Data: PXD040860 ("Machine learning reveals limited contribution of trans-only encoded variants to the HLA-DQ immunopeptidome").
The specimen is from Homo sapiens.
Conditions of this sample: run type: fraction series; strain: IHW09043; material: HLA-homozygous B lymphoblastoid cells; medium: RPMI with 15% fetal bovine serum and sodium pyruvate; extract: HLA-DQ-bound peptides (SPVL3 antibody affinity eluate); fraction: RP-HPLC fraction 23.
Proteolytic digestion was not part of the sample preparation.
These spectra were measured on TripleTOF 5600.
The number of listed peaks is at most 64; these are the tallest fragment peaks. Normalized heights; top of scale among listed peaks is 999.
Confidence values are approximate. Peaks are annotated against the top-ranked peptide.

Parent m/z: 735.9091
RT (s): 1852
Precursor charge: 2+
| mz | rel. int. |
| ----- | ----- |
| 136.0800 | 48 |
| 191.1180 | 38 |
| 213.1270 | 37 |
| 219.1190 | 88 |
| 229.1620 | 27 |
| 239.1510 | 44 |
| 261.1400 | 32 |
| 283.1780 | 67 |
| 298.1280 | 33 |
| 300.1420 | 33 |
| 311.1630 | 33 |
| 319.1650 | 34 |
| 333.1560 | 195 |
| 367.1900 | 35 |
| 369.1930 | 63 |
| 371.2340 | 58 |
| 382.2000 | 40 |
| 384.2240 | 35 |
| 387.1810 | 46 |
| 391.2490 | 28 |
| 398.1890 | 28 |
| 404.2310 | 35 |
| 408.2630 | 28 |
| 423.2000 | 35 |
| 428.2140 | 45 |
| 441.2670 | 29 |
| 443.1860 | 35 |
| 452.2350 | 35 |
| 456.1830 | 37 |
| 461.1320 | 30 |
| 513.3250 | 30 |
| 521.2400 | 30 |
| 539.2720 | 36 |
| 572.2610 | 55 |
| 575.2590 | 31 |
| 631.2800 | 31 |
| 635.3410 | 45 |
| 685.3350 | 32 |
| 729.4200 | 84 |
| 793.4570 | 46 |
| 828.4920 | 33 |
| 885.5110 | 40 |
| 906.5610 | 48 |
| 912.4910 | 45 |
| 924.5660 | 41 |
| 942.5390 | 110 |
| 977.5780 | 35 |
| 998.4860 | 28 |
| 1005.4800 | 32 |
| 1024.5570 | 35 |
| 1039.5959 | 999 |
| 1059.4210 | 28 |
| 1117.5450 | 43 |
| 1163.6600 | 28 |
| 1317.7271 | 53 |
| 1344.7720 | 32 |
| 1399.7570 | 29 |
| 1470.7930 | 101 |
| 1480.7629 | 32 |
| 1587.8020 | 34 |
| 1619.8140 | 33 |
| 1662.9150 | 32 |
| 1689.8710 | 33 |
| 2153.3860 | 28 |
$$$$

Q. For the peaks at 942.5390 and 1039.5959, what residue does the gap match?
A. They sit 97.0569 apart, and that matches proline (P) (residue mass 97.0528).

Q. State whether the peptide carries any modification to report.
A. No modifications to list.

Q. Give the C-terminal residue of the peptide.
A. D = aspartate.

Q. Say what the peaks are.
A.
y7: 729.4200
y8: 828.4920
y9: 885.5110
y10: 942.5390
y11: 1039.5959
y14: 1399.7570
b2: 219.1190
b3: 333.1560
b10: 912.4910
a2: 191.1180
prec: 1470.7930

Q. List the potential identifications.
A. AFNVPGGVVAVGRLD
P(correct): 0.99

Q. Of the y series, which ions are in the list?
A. y7, y8, y9, y10, y11 and y14.

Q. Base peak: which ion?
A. The peak at m/z 1039.5959 comes from y11, that is, the last 11 residues (PGGVVAVGRLD), charge 1+.

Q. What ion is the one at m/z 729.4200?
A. Ion: y7. m/z: 729.4200. Corresponds to the last 7 residues (VAVGRLD), charge 1+.

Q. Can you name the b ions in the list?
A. b2, b3 and b10.